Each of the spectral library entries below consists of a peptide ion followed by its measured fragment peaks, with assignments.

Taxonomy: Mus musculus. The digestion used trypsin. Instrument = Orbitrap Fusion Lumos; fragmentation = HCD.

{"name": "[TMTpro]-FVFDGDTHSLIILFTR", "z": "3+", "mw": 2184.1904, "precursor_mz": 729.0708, "mzs": [962.605, 110.071, 875.572, 762.489, 985.495, 649.405, 551.352, 120.081, 178.261, 1086.543, 452.283, 323.225, 646.816, 813.448, 175.119, 655.821, 1099.662, 536.319, 612.305, 451.320, 305.214, 230.170, 698.423, 239.114, 1068.529, 703.358, 550.337, 1200.710, 225.098, 423.236, 541.329, 406.209, 723.068, 712.358, 314.208, 227.176, 696.932, 195.087, 768.904, 1372.759, 1634.854, 944.601, 639.407, 736.365, 598.310, 167.093, 1042.514, 1487.795, 589.305, 321.210, 696.430, 276.167, 259.140, 603.300, 418.299, 731.949, 201.123, 796.478, 547.349, 689.361, 702.448, 511.828, 691.391, 424.289], "intensities": [100.00, 82.62, 45.31, 39.45, 38.96, 34.77, 33.23, 30.71, 28.52, 27.71, 26.59, 25.51, 23.88, 23.84, 17.49, 16.78, 16.64, 16.04, 15.54, 15.03, 13.90, 12.79, 12.55, 12.32, 11.57, 10.59, 9.56, 8.47, 8.42, 8.14, 8.09, 7.95, 7.80, 7.73, 7.70, 7.62, 7.59, 7.53, 7.40, 7.12, 7.04, 7.01, 6.82, 6.68, 6.34, 6.27, 5.95, 5.95, 5.84, 5.73, 5.70, 5.51, 5.47, 5.26, 5.22, 5.09, 5.06, 4.96, 4.93, 4.89, 4.86, 4.79, 4.72, 4.63], "ion": ["y8", "imm H", "y7", "y6", "b6", "y5", "b2", "imm F", "", "b7", "b1", "", "b9-H2O++", "b4", "y1", "b9++", "y9", "y4", "b8++", "", "cleaved tag", "", "b3", "TH internal", "b7-H2O", "b10-H2O++", "y9++", "y10", "HS internal", "y3", "y9-H2O++", "y3-NH3", "parent-H2O+++", "b10++", "SLI internal", "LI internal", "", "", "b11++", "y12", "y14", "y8-H2O", "", "", "", "", "", "y13", "", "", "", "y2", "y2-NH3", "b8-H2O++", "", "", "SL internal", "", "", "", "", "", "", "a1"]}
Certainty: 0.99

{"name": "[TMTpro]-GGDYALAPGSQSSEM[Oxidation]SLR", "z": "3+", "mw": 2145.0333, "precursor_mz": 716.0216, "mzs": [768.386, 697.349, 1130.546, 534.285, 881.469, 1194.546, 149.153, 952.508, 149.142, 210.025, 1033.492, 597.775, 825.379, 392.246, 149.162, 178.256, 610.827, 136.076, 761.379, 451.321, 149.133, 178.266, 565.778, 323.226, 175.119, 350.236, 1276.721, 230.171, 1097.492, 155.081, 1271.698, 149.171, 305.215, 548.374, 1275.714, 384.696, 149.124, 397.756, 149.115, 740.392, 853.472, 976.471, 349.178, 1201.582, 1065.531, 821.455, 178.053, 588.768, 596.826, 965.020, 149.198, 242.115, 1733.798, 348.258, 738.345, 149.106, 1023.664, 1113.520, 442.984, 689.411, 410.259, 1118.294, 462.859, 375.236], "intensities": [100.00, 52.29, 48.29, 32.96, 28.22, 25.56, 24.84, 19.74, 19.45, 17.37, 16.14, 15.88, 15.65, 15.37, 14.17, 14.07, 13.59, 13.46, 13.32, 13.26, 11.34, 11.34, 11.08, 10.99, 10.77, 10.21, 10.16, 10.07, 10.03, 9.92, 9.50, 7.04, 6.67, 6.62, 6.32, 6.12, 5.97, 5.93, 5.74, 5.68, 5.68, 5.26, 5.23, 5.22, 5.15, 4.88, 4.76, 4.37, 4.28, 4.05, 4.03, 3.97, 3.97, 3.90, 3.88, 3.87, 3.83, 3.80, 3.74, 3.68, 3.61, 3.61, 3.60, 3.59], "ion": ["b5", "b4", "y11-CH4SO", "b3", "b6", "y11", "", "b7", "", "", "y10-CH4SO", "y11++", "y7", "", "", "", "", "imm Y", "y7-CH4SO", "", "", "", "y11-CH4SO++", "", "y1", "", "", "", "y10", "PG internal", "", "", "cleaved tag", "", "", "", "", "", "", "a5", "a6", "y9-CH4SO", "", "y12-CH4SO", "", "", "", "y11-H2O++", "", "", "", "PGS internal", "", "", "y6", "", "", "", "", "", "", "", "", "y3"]}
Certainty: 0.99

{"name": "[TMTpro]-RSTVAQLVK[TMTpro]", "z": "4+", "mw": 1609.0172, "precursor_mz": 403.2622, "mzs": [171.138, 451.321, 474.284, 460.287, 410.255, 418.768, 396.257, 947.561, 550.389, 374.736, 196.145, 819.503, 420.994, 360.739, 516.829, 530.826, 101.071, 508.316, 185.081, 305.215, 919.566, 178.257, 325.202, 230.170, 582.361, 473.783, 792.444, 450.319, 791.509, 210.025, 632.370, 224.140, 764.449, 157.013, 352.723, 459.785, 175.119, 388.287, 791.437, 374.244, 178.267, 790.436, 748.466, 288.204, 787.426, 802.477, 763.443, 731.439, 465.773, 311.205, 338.725, 418.267, 877.533, 409.760, 789.432, 465.279, 363.656, 451.293], "intensities": [100.00, 55.86, 55.86, 33.08, 23.00, 19.26, 11.88, 10.97, 9.59, 8.34, 7.73, 7.66, 7.50, 6.60, 6.36, 5.34, 5.22, 4.60, 4.39, 4.28, 4.26, 3.94, 3.35, 3.25, 3.14, 2.97, 2.91, 2.75, 2.74, 2.53, 2.50, 1.96, 1.87, 1.84, 1.82, 1.80, 1.79, 1.79, 1.72, 1.61, 1.59, 1.56, 1.55, 1.48, 1.48, 1.43, 1.38, 1.38, 1.35, 1.35, 1.32, 1.31, 1.27, 1.24, 1.14, 1.10, 1.02, 1.02], "ion": ["", "y1", "b6++", "", "b5++", "", "", "b6", "y2", "b4++", "", "b5", "", "", "", "b7++", "imm Q", "", "", "cleaved tag", "a6", "", "b3++", "", "", "", "", "", "a5", "", "b3-NH3", "", "", "", "", "", "", "", "", "", "", "", "b4", "", "", "b5-NH3", "", "b4-NH3", "b6-NH3++", "", "", "", "", "", "", "b6-H2O++", "", ""]}
Certainty: 0.99